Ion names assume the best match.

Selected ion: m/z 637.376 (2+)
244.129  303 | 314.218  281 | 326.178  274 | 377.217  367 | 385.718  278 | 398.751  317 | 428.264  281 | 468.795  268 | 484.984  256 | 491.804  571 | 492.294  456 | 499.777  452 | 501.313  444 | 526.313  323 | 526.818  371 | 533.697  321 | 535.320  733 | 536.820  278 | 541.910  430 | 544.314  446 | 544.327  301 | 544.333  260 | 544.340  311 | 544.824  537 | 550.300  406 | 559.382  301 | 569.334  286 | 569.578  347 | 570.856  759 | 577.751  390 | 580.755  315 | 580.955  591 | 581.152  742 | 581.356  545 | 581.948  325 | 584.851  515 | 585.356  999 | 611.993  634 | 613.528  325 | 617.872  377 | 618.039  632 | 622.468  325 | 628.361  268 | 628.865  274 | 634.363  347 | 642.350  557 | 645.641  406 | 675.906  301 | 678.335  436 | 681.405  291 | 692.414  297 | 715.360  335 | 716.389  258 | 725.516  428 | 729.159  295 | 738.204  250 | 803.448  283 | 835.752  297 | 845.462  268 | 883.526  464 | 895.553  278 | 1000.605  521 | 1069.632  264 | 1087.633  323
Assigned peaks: y9-H2O++ (491.804), y9-NH3++ (492.294), b10-H2O++ (526.313), b10-H2O++ iso1 (526.818), b10++ (535.320), y10++ (544.327), y5 (559.382), b11++ (584.851), parent-H2O++ (628.361), parent-NH3++ (628.865), b7 (715.360), y9 (1000.605), b10 (1069.632), y10 (1087.633)
Best candidate: SVSPSKEIKIVS (prob. 0.90)
Modifications: none
Theoretical neutral mass: 1272.7289 Da
Bonds covered: 5 of 11
Measured neutral mass: 1272.737 Da
Residues the ladder does not order: S1-V2, P4-E7, I8-I10

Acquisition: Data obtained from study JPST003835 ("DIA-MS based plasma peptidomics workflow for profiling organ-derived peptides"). Sample organism: Mus musculus. No enzymatic digestion preceded the measurement of these peptides. The instrument used was timsTOF HT.